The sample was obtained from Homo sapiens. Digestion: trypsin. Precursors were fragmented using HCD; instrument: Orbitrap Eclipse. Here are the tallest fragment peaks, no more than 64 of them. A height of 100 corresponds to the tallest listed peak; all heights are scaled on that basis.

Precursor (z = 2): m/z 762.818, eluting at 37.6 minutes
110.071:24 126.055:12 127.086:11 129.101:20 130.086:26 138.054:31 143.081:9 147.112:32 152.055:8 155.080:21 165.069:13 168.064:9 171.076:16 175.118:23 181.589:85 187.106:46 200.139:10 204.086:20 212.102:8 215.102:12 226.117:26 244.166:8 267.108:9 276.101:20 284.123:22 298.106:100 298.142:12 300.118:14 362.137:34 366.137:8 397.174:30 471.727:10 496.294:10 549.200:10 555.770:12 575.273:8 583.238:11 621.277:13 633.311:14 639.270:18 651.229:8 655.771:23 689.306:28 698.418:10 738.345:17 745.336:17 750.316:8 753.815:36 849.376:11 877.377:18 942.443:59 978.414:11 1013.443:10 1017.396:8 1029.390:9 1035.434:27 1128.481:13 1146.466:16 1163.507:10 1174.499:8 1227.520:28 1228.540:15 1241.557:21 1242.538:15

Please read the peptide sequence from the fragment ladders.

Precursor record: m/z 762.818 | charge 2+ | neutral mass 1523.621 Da.

The y series goes from the C-terminus, and its starting value is water plus a proton (19.018):
y1 147.112: +128.094 = K
y2 298.106: +150.994 = C(+47.98)
y3 397.174: +99.068 = V
y5 633.311: +236.137 = a gap consistent with H + V
y7 877.377: +244.066 = a gap consistent with D + E
y8 978.414: +101.037 = T
y9 1035.434: +57.020 = G
y10 1163.507: +128.073 = Q
MH+ exceeds the last y ion by 361.12, corresponding to residues left unassigned

b series, reading in from the N-terminus, initial value a proton (1.007):
b2 215.102: +214.095 = a gap consistent with D + V
b3 362.137: +147.035 = M(+15.99)
b 1029.390: +667.253 = residues left unassigned
b 1227.520: +198.130 = maybe V + V
Step from the final b ion to the whole peptide (MH+ - H2O): 279.10 = residues left unassigned

From b 1029.390, y 633.311 and the neutral mass: 137.07 = H
From b 1029.390, y 397.174 and the neutral mass: 99.07 = V

Sequence with mass gaps: (214.095 Da)M[+15.9949]QGT(244.066 Da)HVVC[+47.9847]K.

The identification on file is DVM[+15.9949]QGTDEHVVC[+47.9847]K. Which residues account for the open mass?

214.095 Da is DV, whose residues add up to 214.095.
244.066 Da is DE, whose residues add up to 244.070.
The peptide's calculated mass is 1523.623 Da.

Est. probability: 90%
Fragment assignments: imm. H = 110.071, y1-H2O = 129.101, y1-NH3 = 130.086, y1 = 147.112, a2 = 187.106, b2 = 215.102, internal EH = 267.108, internal M[+15.9949]Q = 276.101, y2 = 298.106, b3-CH4SO = 298.142, b3 = 362.137, y3 = 397.174, y5 = 633.311, y11^2 = 655.771, prec-H2O^2 = 753.815, y7 = 877.377, y8 = 978.414, b9 = 1029.390, y9 = 1035.434, y10-NH3 = 1146.466, y10 = 1163.507, b11 = 1227.520